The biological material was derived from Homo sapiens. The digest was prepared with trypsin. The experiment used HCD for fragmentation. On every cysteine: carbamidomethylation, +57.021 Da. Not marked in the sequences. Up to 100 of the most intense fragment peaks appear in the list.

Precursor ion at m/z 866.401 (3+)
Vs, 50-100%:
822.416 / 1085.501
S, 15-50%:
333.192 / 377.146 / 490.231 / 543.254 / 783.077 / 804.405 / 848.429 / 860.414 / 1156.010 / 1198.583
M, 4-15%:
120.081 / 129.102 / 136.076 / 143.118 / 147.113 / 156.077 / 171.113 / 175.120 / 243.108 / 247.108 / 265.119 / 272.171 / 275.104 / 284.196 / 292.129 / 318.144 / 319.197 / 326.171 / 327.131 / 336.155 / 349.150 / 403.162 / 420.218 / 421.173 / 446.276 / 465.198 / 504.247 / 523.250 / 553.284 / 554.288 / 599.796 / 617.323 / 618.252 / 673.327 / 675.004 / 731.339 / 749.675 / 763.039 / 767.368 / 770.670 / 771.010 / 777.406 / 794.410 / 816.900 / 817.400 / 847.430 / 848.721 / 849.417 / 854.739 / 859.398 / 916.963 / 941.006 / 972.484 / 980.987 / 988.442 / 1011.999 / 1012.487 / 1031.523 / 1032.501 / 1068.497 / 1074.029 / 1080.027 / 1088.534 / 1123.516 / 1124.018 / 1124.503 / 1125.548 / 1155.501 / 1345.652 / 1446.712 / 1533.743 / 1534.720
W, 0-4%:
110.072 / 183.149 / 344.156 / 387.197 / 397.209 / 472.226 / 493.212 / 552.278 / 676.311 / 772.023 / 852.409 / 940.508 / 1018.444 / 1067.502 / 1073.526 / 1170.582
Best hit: EYQNTQLSVSTFLPEQSSHGTSR selected as M+1 - probable
PTMs: none | Explained intensity: 46% | Measured neutral mass: 2596.181 Da (M+1 peak) | Residues the ladder does not order: E1-Q3, S17-H19, G20-S22
What each peak is:
Imm-H 110.072
Imm-F 120.081
Imm-Y 136.076
y_1 175.120
int(QN) 243.108
a_2 265.119
b_2-H2O 275.104
int(YQ) 292.129
int(STF-H2O) 318.144
int(STF) 336.155
int(QNT) 344.156
b_3-H2O 403.162
y_4 420.218
b_3 421.173
y_10^2 543.254
y_11^2 599.796
b_5-H2O 618.252
y_12^2 673.327
y_7 731.339
y_14^2 767.368
y_15^2 816.900
y_15^2+i 817.400
y_8 859.398
y_16^2 860.414
y_17^2 916.963
y_18-NH3^2 972.484
y_18^2 980.987
y_9 988.442
y_19^2 1031.523
y_10-H2O 1067.502
y_10-H2O+i 1068.497
b_19-H2O^2 1080.027
y_10 1085.501
y_20^2 1088.534
y_11 1198.583
y_12 1345.652
y_13 1446.712
y_14 1533.743